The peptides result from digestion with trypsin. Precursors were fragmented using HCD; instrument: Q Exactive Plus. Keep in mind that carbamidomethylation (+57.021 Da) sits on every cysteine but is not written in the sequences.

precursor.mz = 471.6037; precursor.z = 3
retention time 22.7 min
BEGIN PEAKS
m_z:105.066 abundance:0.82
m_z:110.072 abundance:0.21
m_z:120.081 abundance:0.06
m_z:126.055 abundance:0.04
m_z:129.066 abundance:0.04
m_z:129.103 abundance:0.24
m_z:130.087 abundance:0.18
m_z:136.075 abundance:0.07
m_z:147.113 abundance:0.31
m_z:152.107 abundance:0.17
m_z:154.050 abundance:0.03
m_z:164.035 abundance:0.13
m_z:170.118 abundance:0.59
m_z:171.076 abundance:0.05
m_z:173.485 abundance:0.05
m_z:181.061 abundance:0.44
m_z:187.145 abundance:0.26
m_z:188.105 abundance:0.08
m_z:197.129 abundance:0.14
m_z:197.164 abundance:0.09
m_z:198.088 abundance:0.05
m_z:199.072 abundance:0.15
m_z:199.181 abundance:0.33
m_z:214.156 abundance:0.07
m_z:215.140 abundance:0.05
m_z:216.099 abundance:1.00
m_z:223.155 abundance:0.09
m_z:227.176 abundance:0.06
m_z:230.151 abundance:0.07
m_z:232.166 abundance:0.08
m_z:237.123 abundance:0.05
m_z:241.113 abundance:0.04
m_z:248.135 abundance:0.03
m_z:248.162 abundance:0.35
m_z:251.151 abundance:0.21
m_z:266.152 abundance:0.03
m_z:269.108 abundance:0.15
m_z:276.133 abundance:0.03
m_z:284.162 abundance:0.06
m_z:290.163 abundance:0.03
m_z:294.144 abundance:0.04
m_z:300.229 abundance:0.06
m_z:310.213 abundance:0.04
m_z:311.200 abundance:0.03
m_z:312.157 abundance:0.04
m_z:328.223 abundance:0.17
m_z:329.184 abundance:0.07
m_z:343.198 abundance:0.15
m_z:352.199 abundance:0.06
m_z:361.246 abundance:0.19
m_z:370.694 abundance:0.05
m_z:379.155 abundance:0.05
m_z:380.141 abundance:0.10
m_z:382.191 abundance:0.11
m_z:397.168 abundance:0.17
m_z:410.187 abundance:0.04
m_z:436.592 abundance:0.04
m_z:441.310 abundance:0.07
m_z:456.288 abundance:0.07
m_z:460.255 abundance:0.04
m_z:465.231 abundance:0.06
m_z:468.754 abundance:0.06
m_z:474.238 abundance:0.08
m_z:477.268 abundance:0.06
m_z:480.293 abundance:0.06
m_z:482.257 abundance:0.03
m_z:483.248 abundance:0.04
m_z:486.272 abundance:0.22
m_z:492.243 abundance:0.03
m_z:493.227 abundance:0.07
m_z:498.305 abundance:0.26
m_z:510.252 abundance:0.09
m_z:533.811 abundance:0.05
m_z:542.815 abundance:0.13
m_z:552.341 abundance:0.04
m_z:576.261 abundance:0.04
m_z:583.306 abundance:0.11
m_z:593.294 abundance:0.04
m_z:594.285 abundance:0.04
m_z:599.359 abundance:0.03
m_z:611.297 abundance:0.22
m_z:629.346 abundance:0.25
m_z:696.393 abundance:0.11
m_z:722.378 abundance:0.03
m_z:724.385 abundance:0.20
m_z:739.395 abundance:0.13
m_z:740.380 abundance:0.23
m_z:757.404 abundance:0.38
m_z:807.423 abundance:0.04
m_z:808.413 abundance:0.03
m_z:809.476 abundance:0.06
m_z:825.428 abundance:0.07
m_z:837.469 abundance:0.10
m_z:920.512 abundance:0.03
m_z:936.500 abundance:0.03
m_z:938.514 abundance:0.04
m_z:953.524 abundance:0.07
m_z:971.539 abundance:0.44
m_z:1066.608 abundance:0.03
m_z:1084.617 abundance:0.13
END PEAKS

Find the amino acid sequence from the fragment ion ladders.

The neutral mass calculated from the precursor m/z 471.6037 and charge 3+ is 1411.789 Da.

y ions, from the C-terminus, starting at water plus a proton (19.018):
y1 147.113: +128.095 = K
y2 248.162: +101.049 = T
y3 361.246: +113.084 = L/I
y4 498.305: +137.059 = H
y5 629.346: +131.041 = M
y6 757.404: +128.058 = Q
y 971.539: +214.135 = possibly L/I + T (order not shown)
y 1084.617: +113.078 = L/I
Subtracting the last y ion from MH+: 328.18 = a stretch that the mass alone does not identify

Reading the b ions from the N-terminus, with a proton (1.007) as the start:
b2 216.099: +215.092 = possibly N + T, or Q + S (order not shown)
b3 329.184: +113.085 = L/I

Combined: (215.092 Da)LL(214.135 Da)QMHLTK. These steps give only the mass of each gap. L stands for leucine or isoleucine, which have the same mass.

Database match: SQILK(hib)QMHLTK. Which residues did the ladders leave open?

215.092: SQ, 215.091 by calculation
214.135: K(hib), 214.132 by calculation
Its calculated mass is 1411.786 Da, and the precursor gives 1411.789.

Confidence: 90%
Marked peaks: b2 = 216.099; y7 = 971.539; y6 = 757.404; y2 = 248.162; int. IL-CO = 199.181; y1 = 147.113; int. LT-CO = 187.145; y4 = 498.305; y5 = 629.346; y1-H2O = 129.103; y6-NH3 = 740.380; int. K(hib)QMH = 611.297; y7^2 = 486.272; Imm-H = 110.072; int. HL = 251.151; y3 = 361.246; y1-NH3 = 130.087; int. QMH = 397.168; int. LK(hib) = 328.223; int. K(hib)Q = 343.198; int. MH = 269.108; b2-NH3 = 199.072; int. LT-H2O = 197.129; y6-H2O = 739.395; y8^2 = 542.815; y8 = 1084.617; int. MHL = 382.191; int. HL-CO = 223.155; int. QMHL = 510.252; a2 = 188.105; int. K(hib)QM = 474.238; y2-H2O = 230.151; y7-H2O = 953.524; b3 = 329.184; int. ILK(hib) = 441.310; int. LK(hib)-CO = 300.229; int. IL = 227.176; y4-H2O = 480.293; int. HLT = 352.199; y7-H2O^2 = 477.268; int. LT = 215.140; b2-H2O = 198.088; y8-H2O^2 = 533.811; y6-NH3^2 = 370.694; b3-NH3 = 312.157; int. MH-CO = 241.113; y8-H2O = 1066.608; y9^2 = 599.359